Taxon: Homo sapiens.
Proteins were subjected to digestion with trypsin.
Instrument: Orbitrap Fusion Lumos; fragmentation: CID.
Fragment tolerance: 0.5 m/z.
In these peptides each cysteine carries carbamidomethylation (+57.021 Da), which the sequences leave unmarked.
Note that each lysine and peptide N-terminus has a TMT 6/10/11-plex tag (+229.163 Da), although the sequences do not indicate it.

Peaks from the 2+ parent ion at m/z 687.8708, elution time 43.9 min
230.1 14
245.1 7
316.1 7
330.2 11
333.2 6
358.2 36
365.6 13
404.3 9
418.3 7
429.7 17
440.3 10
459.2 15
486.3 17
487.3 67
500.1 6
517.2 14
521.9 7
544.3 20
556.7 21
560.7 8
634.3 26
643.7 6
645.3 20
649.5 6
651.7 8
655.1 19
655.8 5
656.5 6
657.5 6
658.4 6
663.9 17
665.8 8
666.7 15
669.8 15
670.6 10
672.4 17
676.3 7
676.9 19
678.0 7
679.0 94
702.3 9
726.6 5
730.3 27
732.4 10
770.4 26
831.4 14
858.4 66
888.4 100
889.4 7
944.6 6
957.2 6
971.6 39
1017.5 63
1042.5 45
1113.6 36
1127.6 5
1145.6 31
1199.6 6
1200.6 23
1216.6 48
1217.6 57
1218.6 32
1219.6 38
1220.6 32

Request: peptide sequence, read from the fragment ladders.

Precursor m/z 687.8708, charge 2+, neutral mass 1373.727 Da.

From a start of water plus a proton (19.018), the y ions read from the C-terminal end:
y? 333.2: +314.2 = tentatively Q + W, order unknown
y? 404.3: +71.1 = A
y? 517.2: +112.9 = L/I
y? 645.3: +128.1 = Q
y? 831.4: +186.1 = W
y? 888.4: +57.0 = G
y? 1017.5: +129.1 = E
From the last y ion up to MH+: 357.2 = Q with the terminal +229.16

b series, N-terminal end first, starting from the mass of a proton (1.007):
b1 358.2: +357.2 = Q with the terminal +229.16
b2 487.3: +129.1 = E
b3 544.3: +57.0 = G
b4 730.3: +186.0 = W
b5 858.4: +128.1 = Q
b6 971.6: +113.2 = L/I
b7 1042.5: +70.9 = A
b8 1113.6: +71.1 = A
b9 1200.6: +87.0 = S
Difference between MH+ less water and the last b ion: 156.1 = R

Result: QEGWQLAASR, 1373.725 Da (calculated). Note that the steps do not separate L from I.

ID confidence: 99%
Peak identities: 245.1 y2-NH3, 316.1 y3-NH3, 330.2 a1, 333.2 y3, 358.2 b1, 404.3 y4, 459.2 a2, 487.3 b2, 517.2 y5, 544.3 b3, 645.3 y6, 679.0 precursor-H2O^2+, 702.3 a4, 730.3 b4, 831.4 y7, 858.4 b5, 888.4 y8, 889.4 y8 isotope, 971.6 b6, 1017.5 y9, 1042.5 b7, 1113.6 b8, 1200.6 b9